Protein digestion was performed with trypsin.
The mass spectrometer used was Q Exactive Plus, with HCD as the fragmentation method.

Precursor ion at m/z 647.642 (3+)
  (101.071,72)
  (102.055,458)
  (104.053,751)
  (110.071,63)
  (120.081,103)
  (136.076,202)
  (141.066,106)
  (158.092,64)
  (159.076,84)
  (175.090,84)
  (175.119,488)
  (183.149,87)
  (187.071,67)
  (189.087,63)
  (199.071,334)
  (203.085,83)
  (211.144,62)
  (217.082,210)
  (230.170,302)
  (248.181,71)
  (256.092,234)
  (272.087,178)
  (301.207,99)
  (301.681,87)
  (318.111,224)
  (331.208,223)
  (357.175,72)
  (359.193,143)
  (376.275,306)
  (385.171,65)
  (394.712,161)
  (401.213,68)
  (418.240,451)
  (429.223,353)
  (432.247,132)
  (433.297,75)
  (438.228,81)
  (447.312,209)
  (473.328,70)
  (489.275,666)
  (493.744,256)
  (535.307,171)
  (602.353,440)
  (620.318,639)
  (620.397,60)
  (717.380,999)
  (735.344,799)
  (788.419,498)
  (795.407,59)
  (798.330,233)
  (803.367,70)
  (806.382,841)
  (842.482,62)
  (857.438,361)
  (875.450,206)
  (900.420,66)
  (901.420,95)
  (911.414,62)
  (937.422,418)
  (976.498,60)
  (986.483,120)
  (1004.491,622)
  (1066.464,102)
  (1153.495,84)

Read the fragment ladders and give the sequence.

Precursor (3+) at m/z 647.642: neutral mass 1939.904 Da.

Beginning at water plus a proton (19.018), read the y ions from the C-terminus:
y1 175.119: +156.101 = R
y(n) 331.208: +156.089 = tentatively R, or G + V, order unknown
y(n) 418.240: +87.032 = S
y(n) 620.318: +202.078 = tentatively A + M, or D + S, or T + T, order unknown
y(n) 735.344: +115.026 = D
y(n) 806.382: +71.038 = A
y(n) 937.422: +131.040 = M
y(n) 1066.464: +129.042 = E
y(n) 1153.495: +87.031 = S
From the last y ion to the intact peptide (MH+): 787.42 = a gap of unknown composition

b series, reading in from the N-terminus, initial value a proton (1.007):
b1 301.207: +300.200 = A with the terminal +229.16
b2 432.247: +131.040 = M
b4 602.353: +170.106 = tentatively A + V, or G + L/I, order unknown
b5 717.380: +115.027 = D
b6 788.419: +71.039 = A
b7 875.450: +87.031 = S
b8 1004.491: +129.041 = E

Result: (+229.16)-AM[gap 170.106]DASEMAD[gap 202.078]S[gap 156.089]R, incomplete where a mass is shown.

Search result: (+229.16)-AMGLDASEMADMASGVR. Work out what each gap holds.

170.106: GL, 170.106 by calculation
202.078: MA, 202.078 by calculation
156.089: GV, 156.090 by calculation
Total: 1939.900 Da calculated, 1939.904 Da from the precursor.

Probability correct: 99%
Fragment annotation:
717.380 b5
806.382 y8
735.344 y7
104.053 Imm-M
620.318 y6
1004.491 b8
788.419 b6
175.119 y1
102.055 Imm-E
418.240 y4
602.353 b4
937.422 y9
857.438 b7-H2O
199.071 internal SE-H2O
230.170 tag ion
318.111 internal MAD
331.208 y3
217.082 internal SE
875.450 b7
432.247 b2
986.483 b8-H2O
141.066 internal AS-H2O
1066.464 y10
301.207 b1
175.090 internal MA-CO
159.076 internal AS
1153.495 y11
203.085 internal MA
357.175 internal GLDA
401.213 y4-NH3
187.071 internal DA
158.092 y1-NH3
189.087 internal SE-CO
976.498 a8